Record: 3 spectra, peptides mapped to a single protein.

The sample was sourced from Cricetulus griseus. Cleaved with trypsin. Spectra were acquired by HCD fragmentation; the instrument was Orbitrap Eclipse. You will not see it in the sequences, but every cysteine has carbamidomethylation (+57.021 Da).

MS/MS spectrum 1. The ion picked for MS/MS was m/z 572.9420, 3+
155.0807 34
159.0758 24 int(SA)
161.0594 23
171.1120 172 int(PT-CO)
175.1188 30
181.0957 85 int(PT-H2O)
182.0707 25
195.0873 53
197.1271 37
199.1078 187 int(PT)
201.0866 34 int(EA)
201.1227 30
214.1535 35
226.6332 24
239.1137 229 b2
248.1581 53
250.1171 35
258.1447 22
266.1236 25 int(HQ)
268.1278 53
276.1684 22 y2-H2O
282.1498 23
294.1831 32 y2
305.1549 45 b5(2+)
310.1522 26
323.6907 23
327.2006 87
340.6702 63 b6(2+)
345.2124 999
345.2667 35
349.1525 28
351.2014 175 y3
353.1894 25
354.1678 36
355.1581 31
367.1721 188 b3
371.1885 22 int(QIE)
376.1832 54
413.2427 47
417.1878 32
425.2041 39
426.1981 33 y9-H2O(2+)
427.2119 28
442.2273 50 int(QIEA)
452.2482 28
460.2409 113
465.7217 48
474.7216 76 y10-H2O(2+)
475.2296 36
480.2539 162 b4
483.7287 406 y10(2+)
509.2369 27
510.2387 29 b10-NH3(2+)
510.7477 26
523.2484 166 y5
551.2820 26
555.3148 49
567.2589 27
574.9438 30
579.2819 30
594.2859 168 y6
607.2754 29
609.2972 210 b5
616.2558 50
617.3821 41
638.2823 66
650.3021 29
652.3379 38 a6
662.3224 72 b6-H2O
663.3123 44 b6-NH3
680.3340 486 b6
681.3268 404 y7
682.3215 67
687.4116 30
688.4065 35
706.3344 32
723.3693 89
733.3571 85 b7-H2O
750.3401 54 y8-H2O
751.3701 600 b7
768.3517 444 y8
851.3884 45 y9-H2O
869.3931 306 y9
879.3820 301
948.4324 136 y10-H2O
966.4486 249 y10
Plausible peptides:
#1 THQIEAAPTSSAGDGFK | 0.99

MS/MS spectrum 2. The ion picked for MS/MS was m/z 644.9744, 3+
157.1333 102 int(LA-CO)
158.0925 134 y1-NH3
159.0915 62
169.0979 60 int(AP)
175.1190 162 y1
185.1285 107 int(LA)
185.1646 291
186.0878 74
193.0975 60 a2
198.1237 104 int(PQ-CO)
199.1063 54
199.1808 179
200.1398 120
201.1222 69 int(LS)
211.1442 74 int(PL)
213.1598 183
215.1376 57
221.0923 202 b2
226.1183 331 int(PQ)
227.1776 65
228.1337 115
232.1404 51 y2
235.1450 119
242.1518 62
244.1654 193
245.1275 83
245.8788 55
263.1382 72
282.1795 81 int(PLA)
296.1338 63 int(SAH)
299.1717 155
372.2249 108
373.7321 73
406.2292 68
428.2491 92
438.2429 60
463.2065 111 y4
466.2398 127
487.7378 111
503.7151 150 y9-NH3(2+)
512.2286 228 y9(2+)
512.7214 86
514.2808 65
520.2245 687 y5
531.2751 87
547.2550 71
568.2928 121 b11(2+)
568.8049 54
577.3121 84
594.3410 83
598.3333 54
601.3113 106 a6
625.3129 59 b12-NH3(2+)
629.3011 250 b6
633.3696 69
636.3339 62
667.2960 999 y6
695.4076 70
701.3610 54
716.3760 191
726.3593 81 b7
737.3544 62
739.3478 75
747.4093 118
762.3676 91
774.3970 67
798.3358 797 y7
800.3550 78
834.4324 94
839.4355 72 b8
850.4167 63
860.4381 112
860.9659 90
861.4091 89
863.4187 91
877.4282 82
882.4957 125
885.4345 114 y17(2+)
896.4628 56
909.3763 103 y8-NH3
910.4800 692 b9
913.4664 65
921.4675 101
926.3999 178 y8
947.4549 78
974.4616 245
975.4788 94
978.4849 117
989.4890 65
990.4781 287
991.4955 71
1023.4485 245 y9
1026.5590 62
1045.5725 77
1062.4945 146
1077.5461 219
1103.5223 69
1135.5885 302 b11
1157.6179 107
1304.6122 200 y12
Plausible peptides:
#1 YGLSAHPLAPQMFGCAGR | 0.99

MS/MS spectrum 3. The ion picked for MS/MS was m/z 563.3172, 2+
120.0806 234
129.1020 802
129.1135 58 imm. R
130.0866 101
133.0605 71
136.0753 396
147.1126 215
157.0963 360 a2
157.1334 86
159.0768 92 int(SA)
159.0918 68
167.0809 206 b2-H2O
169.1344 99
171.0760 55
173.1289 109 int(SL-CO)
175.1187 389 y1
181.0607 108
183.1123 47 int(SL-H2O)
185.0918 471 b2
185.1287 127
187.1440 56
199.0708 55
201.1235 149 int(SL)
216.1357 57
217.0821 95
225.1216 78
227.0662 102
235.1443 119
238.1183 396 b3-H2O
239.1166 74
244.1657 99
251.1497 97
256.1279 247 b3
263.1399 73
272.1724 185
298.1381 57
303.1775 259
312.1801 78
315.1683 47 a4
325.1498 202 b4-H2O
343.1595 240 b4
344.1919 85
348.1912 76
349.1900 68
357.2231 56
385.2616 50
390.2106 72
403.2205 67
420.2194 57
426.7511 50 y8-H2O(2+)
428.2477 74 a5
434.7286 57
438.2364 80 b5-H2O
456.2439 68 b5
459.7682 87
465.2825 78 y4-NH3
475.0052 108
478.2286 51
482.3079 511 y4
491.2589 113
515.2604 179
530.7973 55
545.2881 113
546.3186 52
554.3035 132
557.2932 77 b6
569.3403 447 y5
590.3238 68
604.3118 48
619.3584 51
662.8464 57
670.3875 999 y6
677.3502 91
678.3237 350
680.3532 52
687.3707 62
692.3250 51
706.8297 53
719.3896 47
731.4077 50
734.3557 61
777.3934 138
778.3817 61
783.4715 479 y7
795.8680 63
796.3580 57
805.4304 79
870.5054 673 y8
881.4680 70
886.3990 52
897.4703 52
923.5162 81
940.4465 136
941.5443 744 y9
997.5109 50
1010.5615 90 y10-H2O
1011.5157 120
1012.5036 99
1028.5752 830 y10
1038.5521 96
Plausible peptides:
#1 PSASLTSPPLR | 0.99
Probably mixed in: IAYVYPDQR (2+), giving 185.13 [b2] | 303.18 [y2] | 348.19 [b3] | 515.26 [y4] | 678.32 [y5] | 777.39 [y6] | 940.45 [y7]

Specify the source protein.
Sterol carrier protein 2 (Scp2, G3GW11).

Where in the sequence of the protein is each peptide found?
PSASLTSPPLR (2-12), YGLSAHPLAPQMFGCAGR (151-168), THQIEAAPTSSAGDGFK (416-432).

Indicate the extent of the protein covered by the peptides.
They account for 46 of the protein's 547 residues (8%).